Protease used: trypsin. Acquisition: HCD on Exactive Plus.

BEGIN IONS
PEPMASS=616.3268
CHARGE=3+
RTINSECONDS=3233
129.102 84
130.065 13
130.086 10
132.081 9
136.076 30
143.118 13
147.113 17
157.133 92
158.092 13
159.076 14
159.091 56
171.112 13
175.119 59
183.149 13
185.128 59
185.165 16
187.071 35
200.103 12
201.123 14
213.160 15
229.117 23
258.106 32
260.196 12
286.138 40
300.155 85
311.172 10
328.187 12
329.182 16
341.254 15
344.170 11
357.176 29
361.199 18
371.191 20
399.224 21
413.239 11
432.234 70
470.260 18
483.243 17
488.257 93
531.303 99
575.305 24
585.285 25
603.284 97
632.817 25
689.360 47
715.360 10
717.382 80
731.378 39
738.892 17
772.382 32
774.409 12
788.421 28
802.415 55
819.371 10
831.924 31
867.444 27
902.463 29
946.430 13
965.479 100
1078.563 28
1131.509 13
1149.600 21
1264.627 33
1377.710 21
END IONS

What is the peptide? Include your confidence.
1. IADAVLDAIYAKDNQAR (0.99)

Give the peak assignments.
175.119 is y1, 488.257 is y4, 603.284 is y5, 731.378 is y6, 802.415 is y7, 965.479 is y8, 483.243 is y8(2+), 1078.563 is y9, 1149.600 is y10, 575.305 is y10(2+), 1264.627 is y11, 632.817 is y11(2+), 1377.710 is y12, 689.360 is y12(2+), 738.892 is y13(2+), 774.409 is y14(2+), 831.924 is y15(2+), 867.444 is y16(2+), 185.128 is b2, 300.155 is b3, 371.191 is b4, 470.260 is b5, 158.092 is y1-NH3, 157.133 is a2, 143.118 is AV-CO internal, 159.076 is AD-CO internal, 171.112 is AV internal, 185.165 is VL-CO internal, 187.071 is AD internal, 200.103 is QA internal, 201.123 is LD-CO internal, 213.160 is VL internal, 229.117 is LD internal, 258.106 is ADA internal, 286.138 is DAV internal, 328.187 is VLD internal, 357.176 is ADAV internal, 399.224 is DAVL internal, 413.239 is LDAI internal, 136.076 is immonium Y

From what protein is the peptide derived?
S-adenosylmethionine synthase (metK, Q2RK28), residues 23 to 39 (not unique: other genes encoding it, 1).

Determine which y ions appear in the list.
y1, y4, y5, y6, y7, y8, y9, y10, y11, y12, y13, y14, y15 and y16.

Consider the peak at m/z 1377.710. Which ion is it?
mz=1377.710; ion=y12; description=the last 12 residues (LDAIYAKDNQAR), charge 1+